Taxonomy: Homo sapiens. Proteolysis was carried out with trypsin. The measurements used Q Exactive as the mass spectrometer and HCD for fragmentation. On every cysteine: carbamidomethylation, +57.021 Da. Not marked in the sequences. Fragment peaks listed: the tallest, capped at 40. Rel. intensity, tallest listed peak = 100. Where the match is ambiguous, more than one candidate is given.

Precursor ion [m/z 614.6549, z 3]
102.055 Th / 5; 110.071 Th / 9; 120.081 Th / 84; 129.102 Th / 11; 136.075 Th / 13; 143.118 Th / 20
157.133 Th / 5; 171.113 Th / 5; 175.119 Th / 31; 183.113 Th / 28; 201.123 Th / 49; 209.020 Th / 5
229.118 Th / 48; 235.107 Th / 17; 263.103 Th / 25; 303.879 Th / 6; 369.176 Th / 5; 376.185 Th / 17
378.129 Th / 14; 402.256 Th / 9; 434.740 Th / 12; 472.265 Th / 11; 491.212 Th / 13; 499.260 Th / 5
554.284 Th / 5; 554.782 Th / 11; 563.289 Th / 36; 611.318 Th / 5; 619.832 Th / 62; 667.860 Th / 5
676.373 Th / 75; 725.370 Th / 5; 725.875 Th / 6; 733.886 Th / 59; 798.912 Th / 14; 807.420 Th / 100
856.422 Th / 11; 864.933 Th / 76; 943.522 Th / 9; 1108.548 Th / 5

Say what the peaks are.
175.12 -> y(1), 402.26 -> y(3), 434.74 -> y(7)²⁺, 499.26 -> y(8)²⁺, 563.29 -> y(9)²⁺, 619.83 -> y(10)²⁺, 676.37 -> y(11)²⁺, 733.89 -> y(12)²⁺, 807.42 -> y(13)²⁺, 864.93 -> y(14)²⁺, 229.12 -> b(2), 376.19 -> b(3), 491.21 -> b(4), 1108.55 -> y(9)-NH3, 554.28 -> y(9)-H2O²⁺, 554.78 -> y(9)-NH3²⁺, 611.32 -> y(10)-NH3²⁺, 667.86 -> y(11)-NH3²⁺, 725.37 -> y(12)-NH3²⁺, 798.91 -> y(13)-NH3²⁺, 856.42 -> y(14)-NH3²⁺, 201.12 -> a(2), 235.11 -> int(N[Deamidated]F-CO), 263.10 -> int(N[Deamidated]F), 378.13 -> int(N[Deamidated]FD), 102.06 -> imm. E, 110.07 -> imm. H, 120.08 -> imm. F, 725.88 -> y(12)-NH3²⁺ 13C

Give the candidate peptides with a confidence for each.
LN[Deamidated]FDLIQELSHEARR (99%)